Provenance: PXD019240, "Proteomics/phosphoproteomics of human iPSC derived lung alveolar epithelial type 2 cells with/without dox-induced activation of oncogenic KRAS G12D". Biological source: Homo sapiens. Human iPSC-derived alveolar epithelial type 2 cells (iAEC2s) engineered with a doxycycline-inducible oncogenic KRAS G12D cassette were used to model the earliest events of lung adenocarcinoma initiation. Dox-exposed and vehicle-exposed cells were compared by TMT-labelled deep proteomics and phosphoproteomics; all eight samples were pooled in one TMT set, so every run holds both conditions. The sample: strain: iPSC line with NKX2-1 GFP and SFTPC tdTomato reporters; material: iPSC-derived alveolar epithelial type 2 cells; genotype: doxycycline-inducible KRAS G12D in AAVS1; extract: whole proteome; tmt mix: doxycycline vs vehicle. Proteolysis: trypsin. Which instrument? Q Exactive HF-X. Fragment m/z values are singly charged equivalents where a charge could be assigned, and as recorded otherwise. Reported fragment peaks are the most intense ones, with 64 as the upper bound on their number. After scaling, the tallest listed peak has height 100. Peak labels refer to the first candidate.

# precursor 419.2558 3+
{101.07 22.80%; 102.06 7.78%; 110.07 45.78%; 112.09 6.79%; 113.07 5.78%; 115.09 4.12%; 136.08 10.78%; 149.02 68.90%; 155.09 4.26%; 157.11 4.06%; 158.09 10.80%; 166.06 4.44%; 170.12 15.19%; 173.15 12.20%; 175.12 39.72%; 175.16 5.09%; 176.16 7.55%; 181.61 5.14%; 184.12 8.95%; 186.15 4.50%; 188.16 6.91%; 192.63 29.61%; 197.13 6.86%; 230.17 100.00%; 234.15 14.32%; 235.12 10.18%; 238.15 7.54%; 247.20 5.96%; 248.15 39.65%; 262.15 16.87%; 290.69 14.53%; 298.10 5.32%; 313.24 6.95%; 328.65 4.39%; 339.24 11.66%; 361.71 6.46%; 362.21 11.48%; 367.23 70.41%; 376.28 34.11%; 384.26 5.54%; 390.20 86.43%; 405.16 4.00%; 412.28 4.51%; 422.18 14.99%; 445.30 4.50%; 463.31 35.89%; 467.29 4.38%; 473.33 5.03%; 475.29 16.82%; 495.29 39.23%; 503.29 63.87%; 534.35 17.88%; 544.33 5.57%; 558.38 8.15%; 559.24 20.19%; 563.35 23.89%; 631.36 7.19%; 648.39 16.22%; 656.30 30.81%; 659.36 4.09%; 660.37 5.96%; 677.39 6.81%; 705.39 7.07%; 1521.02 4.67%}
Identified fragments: {"376.28": "y1", "463.31": "y2", "534.35": "y3", "648.39": "y4", "367.23": "b1", "184.12": "b1++", "495.29": "b2", "248.15": "b2++", "361.71": "b4++", "445.30": "y2-H2O", "631.36": "y4-NH3", "705.39": "b4-NH3", "339.24": "a1", "467.29": "a2", "101.07": "Imm-Q", "110.07": "Imm-H", "230.17": "cleaved tag"}
Suggested sequence: [+229.1629]-HQLNASK[+229.1629]
Confidence in the match: 99%
Formula: C49[13C]8H96N14[15N]2O15
Calculated mass: 1254.7450 Da
Precursor mass error: +0.4 ppm
Cleavages seen: 6 of 6
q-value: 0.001
Source protein: G patch domain-containing protein 1 (GPATCH1, Q9BRR8)
Protein positions: 411-417
Taxon: Homo sapiens
Measured neutral mass: 1254.746 Da